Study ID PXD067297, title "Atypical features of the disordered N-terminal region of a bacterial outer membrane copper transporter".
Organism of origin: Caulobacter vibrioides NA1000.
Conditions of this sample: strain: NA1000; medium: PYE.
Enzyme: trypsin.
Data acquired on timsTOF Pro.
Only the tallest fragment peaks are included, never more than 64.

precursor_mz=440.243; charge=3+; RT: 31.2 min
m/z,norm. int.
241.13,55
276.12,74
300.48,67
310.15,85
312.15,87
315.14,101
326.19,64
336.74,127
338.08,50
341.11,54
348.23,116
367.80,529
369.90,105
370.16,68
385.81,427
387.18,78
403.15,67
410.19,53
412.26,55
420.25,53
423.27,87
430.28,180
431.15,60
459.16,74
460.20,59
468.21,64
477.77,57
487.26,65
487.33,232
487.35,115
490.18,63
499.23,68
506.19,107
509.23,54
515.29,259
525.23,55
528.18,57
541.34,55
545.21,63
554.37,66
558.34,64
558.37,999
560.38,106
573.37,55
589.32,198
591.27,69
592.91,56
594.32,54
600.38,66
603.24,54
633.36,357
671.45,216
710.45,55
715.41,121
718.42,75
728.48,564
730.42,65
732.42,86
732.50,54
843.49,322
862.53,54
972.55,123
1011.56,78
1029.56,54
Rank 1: AAFGEDGLAALRK 99%
Modified residues: none | Chemical formula: C58H95N17O18 | Calculated mass: 1317.7041 Da | Intensity explained: 37% | Bonds covered: 7 of 12 | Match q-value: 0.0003 | Protein's organism: Caulobacter vibrioides
Peak labels: {"internal AALR": 412.26, "y9-H2O++": 477.77, "y4": 487.33, "y10++": 515.29, "y5-NH3": 541.34, "y5": 558.37, "y6": 671.45, "y7": 728.48, "y8": 843.49, "y9": 972.55, "y10-H2O": 1011.56, "y10": 1029.56}